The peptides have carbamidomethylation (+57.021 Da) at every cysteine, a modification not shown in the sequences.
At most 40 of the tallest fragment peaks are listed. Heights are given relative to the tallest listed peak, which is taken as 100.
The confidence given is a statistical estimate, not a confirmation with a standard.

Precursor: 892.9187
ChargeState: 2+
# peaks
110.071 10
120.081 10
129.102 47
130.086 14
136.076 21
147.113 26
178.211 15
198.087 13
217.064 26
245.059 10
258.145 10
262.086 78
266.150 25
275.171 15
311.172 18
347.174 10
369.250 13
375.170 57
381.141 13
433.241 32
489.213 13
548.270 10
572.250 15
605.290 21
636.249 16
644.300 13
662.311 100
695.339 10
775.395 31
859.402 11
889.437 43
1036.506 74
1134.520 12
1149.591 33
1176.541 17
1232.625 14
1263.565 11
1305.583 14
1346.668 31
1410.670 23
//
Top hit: M(ox)NINM(ox)IFNIGGDGTQK
Estimated probability: 0.99
Other candidates: n/a
Mods: oxidation on M1 and oxidation on M5
Calculated monoisotopic mass: 1783.8233 Da
Precursor error: -0.3 ppm
Explained intensity: 80%
Bonds covered: 13 of 15
Precursor neutral mass: 1783.823 Da
Order taken from the database: M1-N2, G13-T14
Fragment annotation:
y7	662.311
b2	262.086
y10	1036.506
b3	375.170
y1-H2O	129.102
y9	889.437
y11	1149.591
y4	433.241
y8	775.395
y13-CH4SO	1346.668
y1	147.113
y13	1410.670
y6	605.290
b3-CH4SO	311.172
b5	636.249
y2	275.171
b5-CH4SO	572.250
y12-CH4SO	1232.625
y1-NH3	130.086
y7-H2O	644.300
b2-CH4SO	198.087
b4	489.213
b2-NH3	245.059
a3	347.174
y2-NH3	258.145
y5	548.270
immonium F	120.081

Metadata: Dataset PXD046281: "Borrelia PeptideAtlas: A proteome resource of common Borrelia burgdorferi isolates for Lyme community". The sample under study is from Borreliella burgdorferi. Conditions of this sample: run type: fraction series; strain: B31-5A4; extract: total proteome, high pH reversed-phase fractionation; fraction: fraction 9.